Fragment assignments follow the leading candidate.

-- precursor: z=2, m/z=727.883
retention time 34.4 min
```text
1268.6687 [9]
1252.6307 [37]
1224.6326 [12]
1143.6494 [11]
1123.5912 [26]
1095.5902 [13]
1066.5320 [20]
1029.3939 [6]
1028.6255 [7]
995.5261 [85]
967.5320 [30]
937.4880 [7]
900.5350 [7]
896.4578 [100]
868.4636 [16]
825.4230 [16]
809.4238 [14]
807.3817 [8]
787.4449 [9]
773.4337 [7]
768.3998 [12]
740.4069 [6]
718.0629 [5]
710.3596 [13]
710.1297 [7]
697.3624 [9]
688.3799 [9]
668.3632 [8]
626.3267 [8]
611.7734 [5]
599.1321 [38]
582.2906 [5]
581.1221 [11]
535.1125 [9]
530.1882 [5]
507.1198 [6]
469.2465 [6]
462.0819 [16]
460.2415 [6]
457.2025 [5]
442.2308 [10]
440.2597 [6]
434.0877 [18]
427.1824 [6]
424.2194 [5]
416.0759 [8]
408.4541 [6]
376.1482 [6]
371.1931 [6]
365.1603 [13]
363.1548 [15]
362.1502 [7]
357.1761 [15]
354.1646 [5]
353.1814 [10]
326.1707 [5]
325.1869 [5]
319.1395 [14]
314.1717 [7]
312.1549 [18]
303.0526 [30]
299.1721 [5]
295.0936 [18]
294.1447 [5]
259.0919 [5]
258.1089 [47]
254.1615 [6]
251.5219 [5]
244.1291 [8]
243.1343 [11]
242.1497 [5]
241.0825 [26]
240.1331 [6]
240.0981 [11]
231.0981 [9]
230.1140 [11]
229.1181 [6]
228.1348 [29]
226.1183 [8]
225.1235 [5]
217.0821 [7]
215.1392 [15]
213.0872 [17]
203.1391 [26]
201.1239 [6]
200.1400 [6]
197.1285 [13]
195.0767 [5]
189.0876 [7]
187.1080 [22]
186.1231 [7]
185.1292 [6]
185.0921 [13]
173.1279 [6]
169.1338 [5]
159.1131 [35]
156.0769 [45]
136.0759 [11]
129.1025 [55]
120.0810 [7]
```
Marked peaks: 203.1391 = y2 | 460.2415 = y4 | 1268.6687 = y13 | 187.1080 = b2 | 440.2597 = b4 | 626.3267 = b6 | 697.3624 = b7 | 768.3998 = b8 | 825.4230 = b9 | 896.4578 = b10 | 995.5261 = b11 | 1123.5912 = b12 | 1252.6307 = b13 | 185.1292 = y2-18 | 314.1717 = y3-18 | 442.2308 = y4-18 | 159.1131 = a2 | 740.4069 = a8 | 868.4636 = a10 | 967.5320 = a11 | 1095.5902 = a12 | 1224.6326 = a13 | 228.1348 = int GAV | 240.0981 = int GEA-18 | 258.1089 = int GEA | 299.1721 = int AVQ | 353.1814 = int QEL-18 | 357.1761 = int VQE | 371.1931 = int QEL
Proposed sequence: SVPRGEAAGAVQELA 99%
PTMs: none | Monoisotopic mass: 1453.7525 Da | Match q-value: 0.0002 | Protein's organism: Homo sapiens | Precursor neutral mass: 1453.751 Da

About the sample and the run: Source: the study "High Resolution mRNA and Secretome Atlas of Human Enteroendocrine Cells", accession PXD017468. Sample source (organism): Homo sapiens. Experimental condition: material: organoid conditioned medium; treatment: forskolin; dose: 10 µM; time: 24 h secretion after 5 days differentiation; extract: 10 kDa filtrate, endogenous peptides. Digestion was done with trypsin. Mass spectrometer Q Exactive HF, fragmentation HCD.